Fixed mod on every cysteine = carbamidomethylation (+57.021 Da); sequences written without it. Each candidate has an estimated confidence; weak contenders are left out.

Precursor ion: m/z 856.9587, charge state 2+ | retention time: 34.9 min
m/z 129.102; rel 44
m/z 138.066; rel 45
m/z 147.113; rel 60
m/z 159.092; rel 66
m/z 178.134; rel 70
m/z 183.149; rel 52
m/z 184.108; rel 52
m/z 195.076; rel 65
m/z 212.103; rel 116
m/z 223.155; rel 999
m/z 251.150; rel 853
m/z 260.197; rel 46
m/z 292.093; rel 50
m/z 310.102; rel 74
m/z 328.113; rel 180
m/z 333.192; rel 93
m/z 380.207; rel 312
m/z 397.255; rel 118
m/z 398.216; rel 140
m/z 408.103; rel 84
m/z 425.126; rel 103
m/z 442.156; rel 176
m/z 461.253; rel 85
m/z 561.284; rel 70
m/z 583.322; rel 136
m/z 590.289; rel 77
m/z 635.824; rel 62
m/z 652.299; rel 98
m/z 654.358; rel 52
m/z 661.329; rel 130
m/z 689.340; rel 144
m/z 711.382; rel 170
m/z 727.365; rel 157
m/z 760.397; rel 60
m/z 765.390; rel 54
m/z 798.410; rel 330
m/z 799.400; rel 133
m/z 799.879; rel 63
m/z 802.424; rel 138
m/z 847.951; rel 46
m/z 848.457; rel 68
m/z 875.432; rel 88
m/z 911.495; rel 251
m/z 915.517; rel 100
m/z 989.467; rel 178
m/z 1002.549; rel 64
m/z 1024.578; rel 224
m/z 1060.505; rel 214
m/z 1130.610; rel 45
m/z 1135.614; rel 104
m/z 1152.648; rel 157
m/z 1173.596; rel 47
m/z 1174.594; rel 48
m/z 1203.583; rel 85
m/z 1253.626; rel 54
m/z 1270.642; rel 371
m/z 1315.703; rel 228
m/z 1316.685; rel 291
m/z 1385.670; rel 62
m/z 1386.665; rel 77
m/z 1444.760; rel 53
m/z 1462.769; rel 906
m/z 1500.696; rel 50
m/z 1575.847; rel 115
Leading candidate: HIFYQLLSGAGEHLK (0.99)
Modified residues: none
Share of listed intensity explained: 63%
Backbone bonds with an ion: 13 of 14
Precursor neutral mass: 1711.903 Da
Stretches of unproven order: G11-E12
Peak labels: 223.16 a2, 1462.77 y13, 251.15 b2, 798.41 y8, 380.21 b3-H2O, 911.50 y9, 1315.70 y12, 1024.58 y10, 711.38 y7, 1152.65 y11, 727.37 b13++, 689.34 b5, 398.22 b3, 802.42 b6, 583.32 y5, 397.26 y3, 1575.85 y14, 1135.61 y11-NH3, 915.52 b7, 561.28 b4, 848.46 precursor-NH3++, 1002.55 b8, 147.11 y1, 1444.76 y13-H2O, 654.36 y6, 847.95 precursor-H2O++, 260.20 y2, 1130.61 b10, 129.10 y1-H2O
Looks chimeric with: NPDDPLANDVAEQWK, charge 2, m/z 856.40; its peaks: 212.10 b2, 333.19 y2, 442.16 b4, 461.25 y3, 590.29 y4, 661.33 y5, 760.40 y6, 875.43 y7, 989.47 y8, 1060.51 y9, 1173.60 y10, 1270.64 y11, 1385.67 y12, 1500.70 y13

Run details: In terms of species, the sample is from Homo sapiens. Sample details: run type: fraction series; strain: Hep3B; material: cells; health: hepatocellular carcinoma; method: Q Exactive, data-dependent LC-MS/MS; fraction: fraction 20. MS/MS fragmentation: HCD.